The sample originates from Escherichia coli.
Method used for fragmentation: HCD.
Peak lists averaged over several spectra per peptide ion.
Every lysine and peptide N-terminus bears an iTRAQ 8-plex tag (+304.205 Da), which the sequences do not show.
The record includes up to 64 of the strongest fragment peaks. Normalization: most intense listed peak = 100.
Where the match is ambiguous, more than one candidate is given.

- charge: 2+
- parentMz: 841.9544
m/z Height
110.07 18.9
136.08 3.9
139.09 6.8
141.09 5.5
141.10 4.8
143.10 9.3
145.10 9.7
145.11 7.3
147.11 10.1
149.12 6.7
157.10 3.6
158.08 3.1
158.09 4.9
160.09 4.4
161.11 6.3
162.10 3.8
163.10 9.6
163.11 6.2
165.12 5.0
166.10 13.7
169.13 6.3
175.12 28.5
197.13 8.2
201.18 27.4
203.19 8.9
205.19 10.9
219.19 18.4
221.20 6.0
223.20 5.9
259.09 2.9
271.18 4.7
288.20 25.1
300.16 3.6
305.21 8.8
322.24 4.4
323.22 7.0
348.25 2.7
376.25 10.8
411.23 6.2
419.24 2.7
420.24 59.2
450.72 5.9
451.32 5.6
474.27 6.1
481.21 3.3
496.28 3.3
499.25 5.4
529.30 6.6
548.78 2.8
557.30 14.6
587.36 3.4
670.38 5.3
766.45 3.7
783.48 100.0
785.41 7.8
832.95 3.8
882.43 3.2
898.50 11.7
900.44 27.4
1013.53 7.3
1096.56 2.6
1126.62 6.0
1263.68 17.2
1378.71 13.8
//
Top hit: DHLDDPVIGELR (99%)
Modified residues: only the fixed ones
Calculated monoisotopic mass: 1681.8942 Da
Organism: Escherichia coli
Order not fixed by the main ion series: G9-E10
Peak identities:
175.12	y1
288.20	y2
474.27	y4
587.36	y5
783.48	y7
898.50	y8
1013.53	y9
1126.62	y10
1263.68	y11
420.24	b1
557.30	b2
670.38	b3
785.41	b4
900.44	b5
499.25	b6^2+
1096.56	b7
548.78	b7^2+
158.09	y1-17
271.18	y2-17
766.45	y7-17
882.43	b5-18
529.30	a2
832.95	precursor-18^2+
169.13	internal PV-28
197.13	internal PV
300.16	internal IGE
481.21	internal HLDD
496.28	internal PVIGE
110.07	imm H
305.21	cleaved tag